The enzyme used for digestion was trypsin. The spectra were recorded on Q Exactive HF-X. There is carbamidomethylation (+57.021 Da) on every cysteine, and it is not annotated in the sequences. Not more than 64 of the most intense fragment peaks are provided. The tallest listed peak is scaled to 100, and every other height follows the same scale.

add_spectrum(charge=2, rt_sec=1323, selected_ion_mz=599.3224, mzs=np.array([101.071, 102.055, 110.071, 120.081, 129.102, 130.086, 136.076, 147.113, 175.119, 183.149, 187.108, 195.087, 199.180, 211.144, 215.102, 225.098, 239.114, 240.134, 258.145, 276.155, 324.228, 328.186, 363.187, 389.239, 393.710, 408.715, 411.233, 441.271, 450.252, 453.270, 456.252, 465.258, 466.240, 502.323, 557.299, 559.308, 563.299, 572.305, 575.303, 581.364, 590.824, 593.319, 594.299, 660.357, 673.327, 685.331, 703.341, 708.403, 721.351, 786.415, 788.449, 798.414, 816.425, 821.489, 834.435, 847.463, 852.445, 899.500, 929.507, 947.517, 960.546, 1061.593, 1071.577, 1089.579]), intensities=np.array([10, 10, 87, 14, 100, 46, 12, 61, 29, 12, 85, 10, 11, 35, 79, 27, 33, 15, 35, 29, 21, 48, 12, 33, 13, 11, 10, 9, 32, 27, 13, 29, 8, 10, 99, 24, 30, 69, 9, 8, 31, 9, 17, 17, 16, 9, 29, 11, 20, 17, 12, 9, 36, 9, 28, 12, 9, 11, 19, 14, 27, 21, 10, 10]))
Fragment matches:
y(1) +R	175.119
y(2) +K[Hex]	465.258
y(3) +E	594.299
b(2) +DV	215.102
b(3) +I	328.186
b(4) +L	441.271
y(5)-H2O	852.445
a(2)	187.108
imm. E	102.055
imm. Y	136.076
Peptide candidates:
#1 DVILYEK[Hex]R, probability 0.90
Modified residues: a hexose on K7; Matched intensity: 20%; Bond coverage: 6 of 7; Stretches of unproven order: D1-V2